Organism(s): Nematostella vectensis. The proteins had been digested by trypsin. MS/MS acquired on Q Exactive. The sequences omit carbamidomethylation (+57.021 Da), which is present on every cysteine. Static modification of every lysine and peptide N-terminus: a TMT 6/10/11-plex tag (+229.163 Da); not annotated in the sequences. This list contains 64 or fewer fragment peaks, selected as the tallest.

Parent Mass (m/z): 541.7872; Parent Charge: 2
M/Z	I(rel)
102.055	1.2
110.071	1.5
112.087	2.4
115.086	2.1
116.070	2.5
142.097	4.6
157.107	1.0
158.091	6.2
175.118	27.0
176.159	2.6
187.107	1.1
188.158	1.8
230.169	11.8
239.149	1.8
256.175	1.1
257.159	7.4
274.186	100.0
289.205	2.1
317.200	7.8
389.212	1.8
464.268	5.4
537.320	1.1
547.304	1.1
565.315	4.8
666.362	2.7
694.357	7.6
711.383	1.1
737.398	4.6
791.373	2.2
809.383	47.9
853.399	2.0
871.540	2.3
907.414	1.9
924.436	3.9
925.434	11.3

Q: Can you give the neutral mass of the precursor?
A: In daltons, 1081.560, from (m/z − 1.00728) × 2.

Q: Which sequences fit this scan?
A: SFTEDVR
Reliability: 0.99

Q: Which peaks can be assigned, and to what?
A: 274.19: y2 | 809.38: b5 | 175.12: y1 | 230.17: intact tag | 317.20: b1 | 694.36: b4 | 257.16: y2-NH3 | 158.09: y1-NH3 | 464.27: b2 | 565.32: b3 | 666.36: a4 | 112.09: immonium R-NH3 | 791.37: b5-H2O | 289.21: a1 | 389.21: y3 | 102.06: immonium E | 547.30: b3-H2O | 256.18: y2-H2O | 537.32: a3 | 157.11: y1-H2O

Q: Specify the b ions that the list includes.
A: b1, b2, b3, b4 and b5.

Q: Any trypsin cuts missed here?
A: The peptide contains none.